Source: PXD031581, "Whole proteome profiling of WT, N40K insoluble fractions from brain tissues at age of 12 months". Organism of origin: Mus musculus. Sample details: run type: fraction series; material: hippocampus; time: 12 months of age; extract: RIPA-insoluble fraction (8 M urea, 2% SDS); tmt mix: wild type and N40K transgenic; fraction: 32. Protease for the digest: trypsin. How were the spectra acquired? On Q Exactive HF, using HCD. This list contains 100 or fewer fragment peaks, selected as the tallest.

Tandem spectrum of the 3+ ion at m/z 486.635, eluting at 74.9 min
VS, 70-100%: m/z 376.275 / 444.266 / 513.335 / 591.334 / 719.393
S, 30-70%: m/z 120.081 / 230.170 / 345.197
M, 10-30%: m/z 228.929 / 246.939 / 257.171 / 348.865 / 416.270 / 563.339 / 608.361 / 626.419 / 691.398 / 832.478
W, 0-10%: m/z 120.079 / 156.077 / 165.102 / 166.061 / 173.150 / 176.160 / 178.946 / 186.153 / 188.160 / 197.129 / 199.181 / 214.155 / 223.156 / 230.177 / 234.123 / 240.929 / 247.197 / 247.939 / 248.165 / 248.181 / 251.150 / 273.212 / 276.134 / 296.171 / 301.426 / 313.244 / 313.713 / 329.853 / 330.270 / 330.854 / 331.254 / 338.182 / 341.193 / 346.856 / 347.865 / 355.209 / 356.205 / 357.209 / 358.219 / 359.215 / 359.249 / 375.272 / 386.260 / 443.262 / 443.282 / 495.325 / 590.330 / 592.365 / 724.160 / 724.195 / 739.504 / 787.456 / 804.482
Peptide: [TMT6plex]-DVFQLIHK[TMT6plex]
Assignment confidence: secure
Explained intensity: 80% | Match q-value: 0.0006 | Protein match: Vacuolar protein sorting-associated protein 41 homolog (Vps41, Q5KU39)
Peak annotations:
b(2): 444.27
y(1): 376.28
b(3): 591.33
b(4): 719.39
y(2): 513.34
imm. F: 120.08
tag ion: 230.17
b(1): 345.20
y(2)^2: 257.17
a(4): 691.40
a(2): 416.27
a(3): 563.34
b(5): 832.48
y(3): 626.42
a(5): 804.48
y(2)-H2O: 495.33
int. IH: 251.15
int. FQ: 276.13
y(1)-NH3: 359.25
y(4): 739.50
int. IH-CO: 223.16
y(3)^2: 313.71